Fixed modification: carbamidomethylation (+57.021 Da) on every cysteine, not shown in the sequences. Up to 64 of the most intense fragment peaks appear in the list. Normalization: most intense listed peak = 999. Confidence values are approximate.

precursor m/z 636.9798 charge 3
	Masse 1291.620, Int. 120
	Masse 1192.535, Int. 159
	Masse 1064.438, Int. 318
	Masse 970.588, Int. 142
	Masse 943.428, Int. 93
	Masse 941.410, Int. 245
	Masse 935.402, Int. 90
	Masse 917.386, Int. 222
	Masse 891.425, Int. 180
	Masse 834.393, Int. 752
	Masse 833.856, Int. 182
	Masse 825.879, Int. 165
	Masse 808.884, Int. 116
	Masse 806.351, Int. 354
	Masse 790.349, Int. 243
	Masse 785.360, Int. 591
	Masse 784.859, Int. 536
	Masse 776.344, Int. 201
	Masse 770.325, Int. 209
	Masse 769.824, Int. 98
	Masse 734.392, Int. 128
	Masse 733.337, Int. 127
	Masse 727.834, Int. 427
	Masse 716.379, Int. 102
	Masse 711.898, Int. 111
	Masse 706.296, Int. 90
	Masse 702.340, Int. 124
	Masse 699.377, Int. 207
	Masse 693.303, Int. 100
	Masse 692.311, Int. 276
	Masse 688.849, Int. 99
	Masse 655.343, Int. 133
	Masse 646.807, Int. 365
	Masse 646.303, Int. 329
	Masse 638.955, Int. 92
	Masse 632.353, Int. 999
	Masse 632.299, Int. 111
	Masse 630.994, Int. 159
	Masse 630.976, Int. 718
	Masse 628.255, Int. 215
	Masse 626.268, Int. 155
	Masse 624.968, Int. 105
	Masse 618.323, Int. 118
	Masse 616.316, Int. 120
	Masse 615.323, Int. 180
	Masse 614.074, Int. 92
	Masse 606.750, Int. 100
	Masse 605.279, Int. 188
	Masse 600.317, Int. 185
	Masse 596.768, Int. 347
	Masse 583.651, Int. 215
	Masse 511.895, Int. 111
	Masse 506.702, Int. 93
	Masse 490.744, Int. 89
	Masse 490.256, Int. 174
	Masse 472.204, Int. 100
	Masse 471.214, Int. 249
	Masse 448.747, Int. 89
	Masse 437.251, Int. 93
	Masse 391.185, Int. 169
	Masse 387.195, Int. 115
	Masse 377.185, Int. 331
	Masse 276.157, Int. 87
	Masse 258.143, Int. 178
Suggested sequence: QVVQYVKEENSDVDEK
Probability: 99%
Mods: none | Error: +3.3 ppm | Intensity explained: 38% | Backbone bonds with an ion: 11 of 15 | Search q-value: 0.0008 | Protein match: 3'(2'),5'-bisphosphate nucleotidase (EDS130_LOCUS18290, A0A814LM65) | Residues the ladder does not order: Q1-Q4, E15-K16
Labelled peaks:
- y2, 276.157
- y3, 391.185
- y4, 490.256
- y5, 605.279
- y6, 692.311
- y7, 806.351
- y8, 935.402
- y9, 1064.438
- y10, 1192.535
- y10(2+), 596.768
- y11, 1291.620
- y11(2+), 646.303
- y12(2+), 727.834
- b5, 618.323
- y2-18, 258.143
- y8-18, 917.386
- b4-18, 437.251
- b5-18, 600.317
- b6-18, 699.377
- b14-17(2+), 808.884
- parent-18(3+), 630.976
- y11(2+)+i, 646.807

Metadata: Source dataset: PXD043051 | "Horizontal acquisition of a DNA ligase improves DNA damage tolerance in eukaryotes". The sample is from Adineta vaga. The sample: material: whole animal soluble protein extract. The proteins underwent trypsin digestion. The instrument used was timsTOF Pro.